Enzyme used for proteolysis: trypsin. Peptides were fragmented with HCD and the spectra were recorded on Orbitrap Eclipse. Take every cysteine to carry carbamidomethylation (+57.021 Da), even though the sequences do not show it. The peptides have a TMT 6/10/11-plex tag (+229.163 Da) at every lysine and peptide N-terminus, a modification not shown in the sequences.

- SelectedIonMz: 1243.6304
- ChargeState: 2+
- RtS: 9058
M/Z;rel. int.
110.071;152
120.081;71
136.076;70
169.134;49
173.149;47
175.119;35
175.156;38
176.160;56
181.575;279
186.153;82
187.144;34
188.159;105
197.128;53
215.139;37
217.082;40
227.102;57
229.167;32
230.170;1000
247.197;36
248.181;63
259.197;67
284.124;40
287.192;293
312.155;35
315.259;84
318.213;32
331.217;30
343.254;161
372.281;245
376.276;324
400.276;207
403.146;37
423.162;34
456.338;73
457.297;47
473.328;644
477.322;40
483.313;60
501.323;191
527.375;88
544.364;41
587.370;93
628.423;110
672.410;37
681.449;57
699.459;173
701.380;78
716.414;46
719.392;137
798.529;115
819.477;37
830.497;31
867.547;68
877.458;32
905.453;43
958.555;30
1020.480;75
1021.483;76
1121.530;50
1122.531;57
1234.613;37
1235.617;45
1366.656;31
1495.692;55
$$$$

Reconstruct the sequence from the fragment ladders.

With a charge of 2+, the precursor at m/z 1243.6304 amounts to 2485.246 Da as a neutral molecule.

For the y series, read from the C-terminus and start from water plus a proton (19.018):
y1 376.276: +357.258 = K(+229.16)
y2 473.328: +97.052 = P
y3 587.370: +114.042 = N
y4 716.414: +129.044 = E
The whole peptide (MH+) lies 1769.84 above the last y ion, matching an unread stretch

We read the b series from the N-terminus, starting from a proton (1.007):
b1 287.192: +286.185 = G with the terminal +229.16
b2 400.276: +113.084 = L/I
b3 501.323: +101.047 = T
b 719.392: +218.069 = a gap that may be A + M(+15.99), or M + S (this step gives no order)
b 905.453: +186.061 = a gap that may be W, or A + D, or E + G (this step gives no order)
b 1020.480: +115.027 = D
b 1121.530: +101.050 = T
b 1234.613: +113.083 = L/I

Given the precursor mass, the b ion at 1234.613 and the y ion at 716.414 break bonds that are 536.23 apart: an unread stretch

That gives GLT[gap 218.069][gap 186.061]DTL[gap 536.23]ENPK; these steps do not settle the rest. Mass does not tell L from I, so L stands for either.

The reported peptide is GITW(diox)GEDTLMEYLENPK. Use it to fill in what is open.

218.069 Da is W(diox), whose residues add up to 218.069.
186.061 Da is GE, whose residues add up to 186.064.
536.23 Da is MEYL, whose residues add up to 536.230.
The peptide's calculated mass is 2485.245 Da.

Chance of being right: 0.90
Assignments: 230.170 = whole tag, 473.328 = y2, 376.276 = y1, 287.192 = b1, 372.281 = a2, 400.276 = b2, 501.323 = b3, 719.392 = b4, 587.370 = y3, 701.380 = b4-H2O, 1021.483 = b7+i, 1020.480 = b7, 136.076 = Imm-Y, 259.197 = a1, 483.313 = b3-H2O, 1122.531 = b8+i, 197.128 = internal-IT-H2O, 1121.530 = b8, 716.414 = y4, 1235.617 = y8-NH3, 905.453 = b6, 217.082 = internal-DT, 215.139 = internal-IT, 1234.613 = b9, 403.146 = internal-GEDT, 187.144 = internal-IT-CO, 877.458 = a6